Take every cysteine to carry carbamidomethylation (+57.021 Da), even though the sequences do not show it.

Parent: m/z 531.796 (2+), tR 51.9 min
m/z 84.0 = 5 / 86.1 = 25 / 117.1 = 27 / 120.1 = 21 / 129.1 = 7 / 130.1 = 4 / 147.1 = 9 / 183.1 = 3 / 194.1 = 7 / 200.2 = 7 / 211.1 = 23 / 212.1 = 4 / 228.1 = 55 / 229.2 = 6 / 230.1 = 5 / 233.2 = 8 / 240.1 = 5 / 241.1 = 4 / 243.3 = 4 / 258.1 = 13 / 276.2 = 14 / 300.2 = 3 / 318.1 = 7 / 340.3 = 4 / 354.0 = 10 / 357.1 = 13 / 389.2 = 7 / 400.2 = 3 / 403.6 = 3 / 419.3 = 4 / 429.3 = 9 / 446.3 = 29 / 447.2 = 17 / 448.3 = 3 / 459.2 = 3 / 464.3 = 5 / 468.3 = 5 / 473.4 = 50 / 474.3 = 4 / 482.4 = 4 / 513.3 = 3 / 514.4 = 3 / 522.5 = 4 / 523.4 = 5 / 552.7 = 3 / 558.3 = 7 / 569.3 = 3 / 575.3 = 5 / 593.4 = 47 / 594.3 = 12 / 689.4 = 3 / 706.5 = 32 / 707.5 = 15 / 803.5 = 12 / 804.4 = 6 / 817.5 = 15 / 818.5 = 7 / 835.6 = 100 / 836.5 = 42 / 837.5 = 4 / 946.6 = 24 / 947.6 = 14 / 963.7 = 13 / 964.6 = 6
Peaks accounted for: y1 = 147.1, y2 = 276.2, y3 = 389.2, y4 = 446.3, y5 = 593.4, y6 = 706.5, y6++ = 354.0, y7 = 835.6, y8 = 963.7, y8++ = 482.4, b2 = 228.1, b3 = 357.1, y1-H2O = 129.1, y2-H2O = 258.1, y4-NH3 = 429.3, y6-NH3 = 689.4, y7-H2O = 817.5, y8-NH3 = 946.6, y8-H2O++ = 473.4, b2-NH3 = 211.1, b3-NH3 = 340.3, a2 = 200.2, L/I immonium = 86.1, F immonium = 120.1, y5 isotope = 594.3, y6 isotope = 707.5, y7 isotope = 836.5, y8-NH3 isotope = 947.6, y8 isotope = 964.6
Putative IDs: {"VQEIFGLEK": "confident"}
Chemical formula: C49H79N11O15
Theoretical neutral mass: 1061.5757 Da
Matched intensity: 75%
Bond coverage: 8 of 8
Protein match: Uncharacterized protein (TGME49_289990, S8G8D8)
Observed mass: 1061.577 Da
Residues the ladder does not order: none

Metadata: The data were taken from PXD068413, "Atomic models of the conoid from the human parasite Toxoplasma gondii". Source species: Toxoplasma gondii. Proteins were proteolysed with trypsin. The instrument in this experiment was Orbitrap Eclipse. The fragment scans are low resolution (about ±0.5 m/z).